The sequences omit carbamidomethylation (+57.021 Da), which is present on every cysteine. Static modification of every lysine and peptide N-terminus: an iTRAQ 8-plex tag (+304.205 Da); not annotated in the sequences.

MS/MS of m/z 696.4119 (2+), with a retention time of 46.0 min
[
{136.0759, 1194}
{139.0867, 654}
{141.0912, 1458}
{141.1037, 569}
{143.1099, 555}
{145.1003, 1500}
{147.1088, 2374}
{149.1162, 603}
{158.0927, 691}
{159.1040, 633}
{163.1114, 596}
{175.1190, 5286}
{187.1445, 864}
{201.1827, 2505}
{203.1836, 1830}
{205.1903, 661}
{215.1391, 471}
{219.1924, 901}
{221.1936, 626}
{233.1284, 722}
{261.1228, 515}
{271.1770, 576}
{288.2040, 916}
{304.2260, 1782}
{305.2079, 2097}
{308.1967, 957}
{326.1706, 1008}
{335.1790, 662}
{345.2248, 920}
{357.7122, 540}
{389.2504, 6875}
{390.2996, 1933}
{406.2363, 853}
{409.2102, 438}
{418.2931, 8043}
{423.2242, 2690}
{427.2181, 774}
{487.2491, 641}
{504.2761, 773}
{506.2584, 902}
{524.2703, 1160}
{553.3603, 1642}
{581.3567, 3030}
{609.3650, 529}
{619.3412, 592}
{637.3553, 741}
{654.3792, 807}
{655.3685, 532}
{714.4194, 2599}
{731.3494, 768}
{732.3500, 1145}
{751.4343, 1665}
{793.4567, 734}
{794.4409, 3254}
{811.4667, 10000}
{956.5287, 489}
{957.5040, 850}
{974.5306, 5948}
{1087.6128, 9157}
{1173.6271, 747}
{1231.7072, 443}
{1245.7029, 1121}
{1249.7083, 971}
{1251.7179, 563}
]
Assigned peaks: y1 = 175.1190, y2 = 288.2040, y3 = 389.2504, y4 = 504.2761, y6 = 714.4194, y6^2 = 357.7122, y7 = 811.4667, y7^2 = 406.2363, y8 = 974.5306, b1 = 418.2931, b2 = 581.3567, y1-NH3 = 158.0927, y2-NH3 = 271.1770, y4-NH3 = 487.2491, y7-H2O = 793.4567, y7-NH3 = 794.4409, y8-H2O = 956.5287, y8-NH3 = 957.5040, a1 = 390.2996, a2 = 553.3603, int TI-CO = 187.1445, int TI = 215.1391, int YP-CO = 233.1284, int YP = 261.1228, int PPL = 308.1967, int PLD = 326.1706, int PPLD = 423.2242, int PLDT = 427.2181, int PPLDT = 524.2703, int PPLDTI = 637.3553, imm. Y = 136.0759
Putative peptide: LYPPLDTIR
Estimated confidence: 0.99
Alternative assignments: none found
Modifications: only the fixed ones; Elemental formula: C58[13C]7H106N15[15N]O17; Monoisotopic mass: 1390.8127 Da; Error: -2.5 ppm; Share of listed intensity explained: 62%; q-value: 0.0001; Measured neutral mass: 1390.809 Da; Residues the ladder does not order: P4-L5

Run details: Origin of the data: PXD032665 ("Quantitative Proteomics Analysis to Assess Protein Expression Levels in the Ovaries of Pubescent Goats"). This one is from Capra hircus. Experimental condition: strain: Anhui white goat; material: ovary; itraq mix: prepubertal and pubertal ovaries. Digestion was done with trypsin. Spectra were acquired on Q Exactive HF.